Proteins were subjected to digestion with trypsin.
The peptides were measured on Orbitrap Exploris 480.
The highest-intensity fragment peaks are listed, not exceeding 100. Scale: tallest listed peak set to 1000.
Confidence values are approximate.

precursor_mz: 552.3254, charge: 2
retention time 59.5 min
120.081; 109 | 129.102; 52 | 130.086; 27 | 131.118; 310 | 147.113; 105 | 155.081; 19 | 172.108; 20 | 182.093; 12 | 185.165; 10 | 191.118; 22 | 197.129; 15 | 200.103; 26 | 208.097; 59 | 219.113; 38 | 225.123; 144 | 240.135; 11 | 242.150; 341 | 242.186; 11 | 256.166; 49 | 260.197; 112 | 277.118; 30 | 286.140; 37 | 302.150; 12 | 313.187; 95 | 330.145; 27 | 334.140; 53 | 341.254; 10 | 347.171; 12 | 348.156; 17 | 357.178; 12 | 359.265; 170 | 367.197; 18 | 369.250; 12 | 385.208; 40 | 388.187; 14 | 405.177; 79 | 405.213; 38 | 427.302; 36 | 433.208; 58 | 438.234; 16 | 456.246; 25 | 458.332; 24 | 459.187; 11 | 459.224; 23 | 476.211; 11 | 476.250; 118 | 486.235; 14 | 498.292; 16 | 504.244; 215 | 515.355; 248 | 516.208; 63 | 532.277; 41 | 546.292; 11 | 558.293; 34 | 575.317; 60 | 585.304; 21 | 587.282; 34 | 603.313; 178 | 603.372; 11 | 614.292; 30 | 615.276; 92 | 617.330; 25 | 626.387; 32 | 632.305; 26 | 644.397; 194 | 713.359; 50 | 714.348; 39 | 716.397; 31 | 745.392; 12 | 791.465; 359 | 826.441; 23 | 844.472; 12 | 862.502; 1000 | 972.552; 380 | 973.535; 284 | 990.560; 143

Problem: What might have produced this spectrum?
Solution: IQAFEGVVIK (99%)

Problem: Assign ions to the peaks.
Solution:
y1	147.113
y2	260.197
y3	359.265
y4	458.332
y5	515.355
y6	644.397
y7	791.465
y8	862.502
y9	990.560
b2	242.150
b3	313.187
b7	745.392
y1-H2O	129.102
y1-NH3	130.086
y2-H2O	242.186
y3-H2O	341.254
y6-H2O	626.387
y9-H2O	972.552
y9-NH3	973.535
b2-NH3	225.123
b8-H2O	826.441
int(QA-CO)	172.108
int(AF-CO)	191.118
int(QA)	200.103
int(AF)	219.113
int(GVV)	256.166
int(FE)	277.118
int(EGV)	286.140
int(AFE-H2O)	330.145
int(FEG)	334.140
int(QAF)	347.171
int(AFE)	348.156
int(GVVI)	369.250
int(EGVV)	385.208
int(AFEG)	405.177
int(FEGV)	433.208
int(QAFE)	476.211
Imm-F	120.081

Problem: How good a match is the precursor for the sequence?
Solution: The error is -2.2 ppm relative to the theoretical m/z of 552.3266.

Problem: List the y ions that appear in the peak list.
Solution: y1, y2, y3, y4, y5, y6, y7, y8 and y9.

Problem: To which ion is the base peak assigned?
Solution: It is y8 at m/z 862.502: the last 8 residues (AFEGVVIK), charge 1+.